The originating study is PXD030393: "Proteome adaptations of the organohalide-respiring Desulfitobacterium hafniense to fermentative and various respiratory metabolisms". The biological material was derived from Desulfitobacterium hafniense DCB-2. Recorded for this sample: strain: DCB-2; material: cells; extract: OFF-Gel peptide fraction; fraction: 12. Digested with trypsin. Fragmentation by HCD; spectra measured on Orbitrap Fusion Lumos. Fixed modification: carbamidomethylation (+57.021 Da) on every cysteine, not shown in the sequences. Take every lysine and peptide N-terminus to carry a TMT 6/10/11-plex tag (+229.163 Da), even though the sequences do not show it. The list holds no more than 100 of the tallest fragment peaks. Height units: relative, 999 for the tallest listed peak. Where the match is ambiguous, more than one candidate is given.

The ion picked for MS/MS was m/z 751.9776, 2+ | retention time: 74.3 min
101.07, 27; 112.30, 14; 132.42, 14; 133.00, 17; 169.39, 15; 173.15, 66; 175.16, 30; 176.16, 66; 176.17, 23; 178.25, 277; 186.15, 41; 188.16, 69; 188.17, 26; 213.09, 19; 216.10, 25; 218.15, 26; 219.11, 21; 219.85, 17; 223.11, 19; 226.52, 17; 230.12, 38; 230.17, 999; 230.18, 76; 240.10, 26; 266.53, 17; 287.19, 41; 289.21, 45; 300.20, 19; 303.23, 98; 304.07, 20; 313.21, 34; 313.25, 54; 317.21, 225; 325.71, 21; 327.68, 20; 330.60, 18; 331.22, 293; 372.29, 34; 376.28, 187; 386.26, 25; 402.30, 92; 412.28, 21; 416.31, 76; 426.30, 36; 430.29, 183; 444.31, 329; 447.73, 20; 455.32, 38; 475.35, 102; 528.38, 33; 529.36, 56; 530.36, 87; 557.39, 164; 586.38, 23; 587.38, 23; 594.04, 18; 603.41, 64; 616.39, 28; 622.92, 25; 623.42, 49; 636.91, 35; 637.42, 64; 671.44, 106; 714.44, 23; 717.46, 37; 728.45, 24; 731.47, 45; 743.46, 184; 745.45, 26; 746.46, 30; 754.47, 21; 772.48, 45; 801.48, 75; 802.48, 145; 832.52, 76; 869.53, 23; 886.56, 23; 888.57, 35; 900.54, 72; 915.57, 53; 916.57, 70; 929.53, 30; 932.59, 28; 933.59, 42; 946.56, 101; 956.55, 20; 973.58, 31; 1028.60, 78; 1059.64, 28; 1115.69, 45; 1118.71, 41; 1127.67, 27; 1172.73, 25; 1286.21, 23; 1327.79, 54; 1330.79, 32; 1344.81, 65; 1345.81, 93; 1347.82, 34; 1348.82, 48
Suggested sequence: TLINTQQVK
Estimated probability: 0.99
Runners-up: nothing close
Mods: only the fixed ones
Elemental formula: C61[13C]8H121N15[15N]2O19
Monoisotopic mass: 1501.9234 Da
Precursor mass error: +11.5 ppm
Share of listed intensity explained: 49%
Backbone bonds with an ion: 8 of 8
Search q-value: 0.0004
Protein match: Secretion protein HlyD family protein (Dhaf_2016, B8FRD8)
Location: 437-445
Protein's organism: Desulfitobacterium hafniense
Neutral mass: 1501.941 Da
Termini: one end was not made by the enzyme
Residues whose order the peaks leave open: none
Peak identities: 376.28: y1+, 475.35: y2+, 603.41: y3+, 731.47: y4+, 832.52: y5+, 946.56: y6+, 1059.64: y7+, 1172.73: y8+, 331.22: b1+, 444.31: b2+, 557.39: b3+, 671.44: b4+, 772.48: b5+, 900.54: b6+, 1028.60: b7+, 1127.67: b8+, 586.38: y3-NH3+, 714.44: y4-NH3+, 929.53: y6-NH3+, 426.30: b2-H2O+, 754.47: b5-H2O+, 303.23: a1+, 416.31: a2+, 743.46: prec-NH3++, 101.07: Q immonium, 230.17: whole tag